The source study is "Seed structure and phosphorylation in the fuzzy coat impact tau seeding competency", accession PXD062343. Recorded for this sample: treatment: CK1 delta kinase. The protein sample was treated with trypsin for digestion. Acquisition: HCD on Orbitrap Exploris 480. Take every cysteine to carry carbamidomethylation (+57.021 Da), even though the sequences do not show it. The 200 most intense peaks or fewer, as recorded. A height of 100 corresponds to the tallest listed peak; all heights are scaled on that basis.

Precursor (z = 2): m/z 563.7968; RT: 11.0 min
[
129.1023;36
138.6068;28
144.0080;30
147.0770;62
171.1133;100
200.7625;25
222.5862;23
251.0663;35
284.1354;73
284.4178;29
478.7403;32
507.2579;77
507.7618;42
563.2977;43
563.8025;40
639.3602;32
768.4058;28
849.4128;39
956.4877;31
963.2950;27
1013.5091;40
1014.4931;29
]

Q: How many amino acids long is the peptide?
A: 10 residues long.

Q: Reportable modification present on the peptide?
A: No modifications to list.

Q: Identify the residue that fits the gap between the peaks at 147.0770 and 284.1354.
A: The residue mass of histidine (H) is 137.0589, which matches the gap of 137.0584.

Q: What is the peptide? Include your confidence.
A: IGSTENLKHQ [99%]

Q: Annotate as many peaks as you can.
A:
  171.11 b2
  507.26 y9++
  284.14 y2
  147.08 y1
  507.76 y9++ M+1
  1013.51 y9
  563.80 p++
  478.74 y8++
  639.36 y5
  956.49 y8
  768.41 y6

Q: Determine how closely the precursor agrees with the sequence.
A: Theoretical m/z 563.7962; mass error +1.1 ppm.